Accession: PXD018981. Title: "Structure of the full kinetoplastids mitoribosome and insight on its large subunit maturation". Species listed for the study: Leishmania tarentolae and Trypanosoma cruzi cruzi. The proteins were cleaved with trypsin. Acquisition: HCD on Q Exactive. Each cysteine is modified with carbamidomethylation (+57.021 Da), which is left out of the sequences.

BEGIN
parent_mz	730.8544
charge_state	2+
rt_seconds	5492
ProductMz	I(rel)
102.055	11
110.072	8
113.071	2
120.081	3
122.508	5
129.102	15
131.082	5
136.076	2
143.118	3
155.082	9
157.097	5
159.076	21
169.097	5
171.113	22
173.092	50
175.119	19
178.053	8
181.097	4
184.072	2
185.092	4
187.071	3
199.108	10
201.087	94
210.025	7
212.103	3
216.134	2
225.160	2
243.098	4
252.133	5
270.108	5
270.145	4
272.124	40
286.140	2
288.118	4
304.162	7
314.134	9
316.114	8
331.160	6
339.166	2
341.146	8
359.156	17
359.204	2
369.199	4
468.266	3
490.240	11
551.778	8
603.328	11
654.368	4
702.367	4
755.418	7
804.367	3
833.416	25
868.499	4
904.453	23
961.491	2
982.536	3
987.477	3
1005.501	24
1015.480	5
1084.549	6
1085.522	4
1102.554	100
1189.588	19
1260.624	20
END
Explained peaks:
immonium E	102.055
int. AS-CO	131.082
int. SP-CO	157.097
int. AS	159.076
int. PT-CO	171.113
a2	173.092
y1	175.119
int. PT-H2O	181.097
int. SP	185.092
int. PT	199.108
b2	201.087
int. PTA-H2O	252.133
int. EAS-H2O	270.108
int. PTA	270.145
b3	272.124
int. SPT	286.140
int. EAS	288.118
y2	304.162
a4	331.160
b4-H2O	341.146
b4	359.156
y3	490.240
y9 2+	551.778
y4	603.328
y6	833.416
y7	904.453
y8	1005.501
y9-H2O	1084.549
y9-NH3	1085.522
y9	1102.554
y10	1189.588
y11	1260.624
Putative peptide: AEASPTATELWER
P(correct): 0.99
Chemical formula: C63H97N17O23
Calculated monoisotopic mass: 1459.6943 Da
Cleavages seen: 10 of 12
Species: Leishmania tarentolae
Measured neutral mass: 1459.694 Da
Order not fixed by the main ion series: A1-E2, T8-E9
Another precursor seems to contribute: GSGEFNLTSVVGHR (2+, m/z 730.37): y3 369.199, y4 468.266, y6 654.368, y7 755.418, y8 868.499